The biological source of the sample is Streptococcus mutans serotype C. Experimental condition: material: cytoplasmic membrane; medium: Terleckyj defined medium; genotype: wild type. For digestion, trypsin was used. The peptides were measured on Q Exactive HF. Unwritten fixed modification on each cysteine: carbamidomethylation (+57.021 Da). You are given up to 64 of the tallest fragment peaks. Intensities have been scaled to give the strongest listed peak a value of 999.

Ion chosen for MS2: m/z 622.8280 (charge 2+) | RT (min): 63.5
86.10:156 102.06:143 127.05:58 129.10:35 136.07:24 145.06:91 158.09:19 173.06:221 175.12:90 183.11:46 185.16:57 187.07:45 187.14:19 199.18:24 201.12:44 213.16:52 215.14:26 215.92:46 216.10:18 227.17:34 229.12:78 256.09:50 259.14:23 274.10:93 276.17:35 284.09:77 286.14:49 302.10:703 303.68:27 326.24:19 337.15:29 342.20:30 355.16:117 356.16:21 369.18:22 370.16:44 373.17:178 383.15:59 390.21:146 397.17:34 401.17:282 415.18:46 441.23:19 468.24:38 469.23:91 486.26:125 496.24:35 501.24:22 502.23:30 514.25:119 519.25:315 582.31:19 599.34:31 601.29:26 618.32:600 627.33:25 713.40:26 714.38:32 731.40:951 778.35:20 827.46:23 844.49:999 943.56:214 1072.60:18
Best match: N(deam)GEVLLVENTR - 0.99
Mods: deamidation on N1
Chemical formula: C52H89N15O20
Theoretical neutral mass: 1243.6408 Da
Share of listed intensity explained: 88%
Bonds covered: 9 of 10
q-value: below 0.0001
Source protein: Phosphoglycerate kinase (pgk, Q8DVV2)
Position in protein: 109-119
Organism: Streptococcus mutans
Measured neutral mass: 1243.641 Da
Order not fixed by the main ion series: N1-G2
Fragment annotation:
| m/z | ion |
|---|---|
| 175.12 | y1 |
| 276.17 | y2 |
| 390.21 | y3 |
| 519.25 | y4 |
| 618.32 | y5 |
| 731.40 | y6 |
| 844.49 | y7 |
| 943.56 | y8 |
| 1072.60 | y9 |
| 173.06 | b2 |
| 302.10 | b3 |
| 401.17 | b4 |
| 514.25 | b5 |
| 627.33 | b6 |
| 158.09 | y1-NH3 |
| 259.14 | y2-NH3 |
| 501.24 | y4-H2O |
| 502.23 | y4-NH3 |
| 601.29 | y5-NH3 |
| 713.40 | y6-H2O |
| 827.46 | y7-NH3 |
| 284.09 | b3-H2O |
| 383.15 | b4-H2O |
| 496.24 | b5-H2O |
| 145.06 | a2 |
| 274.10 | a3 |
| 373.17 | a4 |
| 486.26 | a5 |
| 599.34 | a6 |
| 185.16 | internal VL-CO |
| 187.07 | internal GE |
| 199.18 | internal LL-CO |
| 201.12 | internal EV-CO |
| 213.16 | internal VL |
| 216.10 | internal NT |
| 227.17 | internal LL |
| 229.12 | internal EV |
| 286.14 | internal GEV |
| 326.24 | internal VLL |
| 342.20 | internal EVL |
| 86.10 | immonium L/I |
| 102.06 | immonium E |